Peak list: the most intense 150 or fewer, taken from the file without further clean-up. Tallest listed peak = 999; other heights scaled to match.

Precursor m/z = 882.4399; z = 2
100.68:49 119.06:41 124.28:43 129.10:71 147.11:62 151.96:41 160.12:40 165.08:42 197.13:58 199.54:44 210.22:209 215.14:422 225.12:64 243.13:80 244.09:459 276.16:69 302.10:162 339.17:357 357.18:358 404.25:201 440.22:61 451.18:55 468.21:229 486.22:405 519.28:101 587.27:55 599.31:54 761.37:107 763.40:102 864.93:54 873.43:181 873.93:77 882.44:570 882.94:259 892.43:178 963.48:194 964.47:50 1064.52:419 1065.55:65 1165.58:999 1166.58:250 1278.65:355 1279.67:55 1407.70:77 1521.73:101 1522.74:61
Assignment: EINELTTAEMLDKEK
Confidence: confident, 99%
Also possible: -
Chemical formula: C74H126N18O29S
Theoretical neutral mass: 1762.8659 Da
Error: -0.4 ppm
Intensity explained: 86%
Backbone bonds with an ion: 12 of 14
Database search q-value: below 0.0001
Source protein: Large ribosomal subunit protein uL29 (rpmC, A0A3Q8C8K8)
Position in protein: 5-19
Taxon: Liquorilactobacillus hordei
Residues whose order the peaks leave open: E1-I2, M10-L11
What each peak is: 129.10: y1-H2O, 147.11: y1, 215.14: a2, 225.12: b2-H2O, 243.13: b2, 244.09: internal-NE, 276.16: y2, 339.17: b3-H2O, 357.18: b3, 404.25: y3, 468.21: b4-H2O, 486.22: b4, 519.28: y4, 599.31: b5, 761.37: y13++, 763.40: y6, 873.43: precursor-H2O++, 873.93: precursor-H2O++ isotope, 882.44: precursor++, 882.94: precursor++ isotope, 892.43: y7, 963.48: y8, 1064.52: y9, 1165.58: y10, 1166.58: y10 isotope, 1278.65: y11, 1407.70: y12, 1521.73: y13, 1522.74: y13 isotope

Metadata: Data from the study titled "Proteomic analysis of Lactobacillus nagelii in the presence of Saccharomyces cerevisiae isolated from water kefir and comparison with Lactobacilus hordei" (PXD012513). Experimental condition: organism: Liquorilactobacillus hordei; strain: TMW 1.1822; material: whole culture cells; treatment: none (single culture); time: 10 hour; medium: water kefir medium. enzyme=trypsin. Fragment spectra were generated by HCD and measured on Q Exactive HF.